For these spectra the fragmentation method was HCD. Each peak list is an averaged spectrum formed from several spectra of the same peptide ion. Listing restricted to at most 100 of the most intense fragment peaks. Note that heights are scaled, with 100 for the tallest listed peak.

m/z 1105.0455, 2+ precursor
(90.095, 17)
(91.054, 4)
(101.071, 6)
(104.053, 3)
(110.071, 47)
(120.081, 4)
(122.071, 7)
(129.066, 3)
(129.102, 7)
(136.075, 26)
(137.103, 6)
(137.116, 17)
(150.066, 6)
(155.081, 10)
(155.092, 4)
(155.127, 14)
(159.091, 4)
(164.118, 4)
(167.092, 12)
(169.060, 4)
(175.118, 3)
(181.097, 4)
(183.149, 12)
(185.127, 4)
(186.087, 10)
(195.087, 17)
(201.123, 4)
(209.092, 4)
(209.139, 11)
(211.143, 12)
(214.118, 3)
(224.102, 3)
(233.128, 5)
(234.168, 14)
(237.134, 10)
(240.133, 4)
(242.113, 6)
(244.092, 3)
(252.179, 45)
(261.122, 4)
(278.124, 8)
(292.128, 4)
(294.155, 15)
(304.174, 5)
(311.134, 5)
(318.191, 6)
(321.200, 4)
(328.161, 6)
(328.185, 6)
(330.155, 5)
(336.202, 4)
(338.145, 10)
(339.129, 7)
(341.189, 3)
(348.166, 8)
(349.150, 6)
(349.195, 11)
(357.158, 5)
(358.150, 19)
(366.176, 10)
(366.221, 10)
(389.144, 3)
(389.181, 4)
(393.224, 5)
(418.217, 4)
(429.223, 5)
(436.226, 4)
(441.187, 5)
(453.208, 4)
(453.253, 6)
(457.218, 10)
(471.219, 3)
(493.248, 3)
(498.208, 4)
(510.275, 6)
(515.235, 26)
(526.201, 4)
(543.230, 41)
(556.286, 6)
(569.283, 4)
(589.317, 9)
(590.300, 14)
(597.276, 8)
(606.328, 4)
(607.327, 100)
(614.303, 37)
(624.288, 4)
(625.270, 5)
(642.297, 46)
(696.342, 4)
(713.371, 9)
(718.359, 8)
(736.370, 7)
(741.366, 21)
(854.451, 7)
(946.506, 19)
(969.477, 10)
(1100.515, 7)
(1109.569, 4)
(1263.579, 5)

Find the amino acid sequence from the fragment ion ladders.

Neutral mass 2208.076 Da (precursor m/z 1105.0455, 2+).

Beginning at water plus a proton (19.018), read the y ions from the C-terminus:
y1 155.127: +136.109 = K(+8.01)
y2 252.179: +97.052 = P
y3 366.221: +114.042 = N
y4 453.253: +87.032 = S
y5 510.275: +57.022 = G
y6 607.327: +97.052 = P
y7 736.370: +129.043 = E
y9 946.506: +210.136 = perhaps L/I + P (order unknown)
y10 1109.569: +163.063 = Y
Last y ion to MH+: 1099.51 = an open gap

b ladder, starting at 1.007 for a proton, read from the N-terminus:
b2 186.087: +185.080 = perhaps A + N, or G + Q (order unknown)
b3 349.150: +163.063 = Y
b5 543.230: +194.080 = perhaps G + H (order unknown)
b6 642.297: +99.067 = V
b7 741.366: +99.069 = V
b8 854.451: +113.085 = L/I
b9 969.477: +115.026 = D
b10 1100.515: +131.038 = M
b11 1263.579: +163.064 = Y

These steps get as far as <185.080>Y<194.080>VVLDMY<210.136>EPGSNPK[Label:13C(6)15N(2)], leaving the gaps open. L stands for leucine or isoleucine, which have the same mass.

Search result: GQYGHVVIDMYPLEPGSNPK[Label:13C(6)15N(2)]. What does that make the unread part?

- GQ: calculated 185.080, observed 185.080
- GH: calculated 194.080, observed 194.080
- PL: calculated 210.137, observed 210.136
The whole peptide comes to 2208.076 Da, against 2208.076 measured.

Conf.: 99%
Labelled peaks: 101.071 -> Q immonium, 104.053 -> M immonium, 110.071 -> H immonium, 136.075 -> Y immonium, 137.116 -> y1-H2O, 155.081 -> int. PG, 155.127 -> y1, 167.092 -> int. GH-CO, 169.060 -> b2-NH3, 183.149 -> int. PL-CO, 186.087 -> b2, 195.087 -> int. GH, 209.139 -> int. HV-CO, 211.143 -> int. PL, 224.102 -> int. PGS-H2O, 233.128 -> int. YP-CO, 234.168 -> y2-H2O, 237.134 -> int. HV, 242.113 -> int. PGS, 252.179 -> y2, 261.122 -> int. YP, 292.128 -> int. QY, 294.155 -> int. GHV, 328.185 -> int. VID, 336.202 -> int. HVV, 349.150 -> b3, 349.195 -> y3-NH3, 358.150 -> int. YGH, 366.221 -> y3, 389.144 -> b4-NH3, 393.224 -> int. GHVV, 436.226 -> y4-NH3, 453.208 -> int. PGSNP, 453.253 -> y4, 457.218 -> int. YGHV, 493.248 -> y5-NH3, 510.275 -> y5, 515.235 -> a5, 526.201 -> b5-NH3, 543.230 -> b5, 589.317 -> y6-H2O, 590.300 -> y6-NH3, 607.327 -> y6, 614.303 -> a6, 624.288 -> b6-H2O, 625.270 -> b6-NH3, 642.297 -> b6, 713.371 -> a7, 718.359 -> y7-H2O, 736.370 -> y7, 741.366 -> b7, 854.451 -> b8, 946.506 -> y9, 969.477 -> b9, 1100.515 -> b10, 1109.569 -> y10, 1263.579 -> b11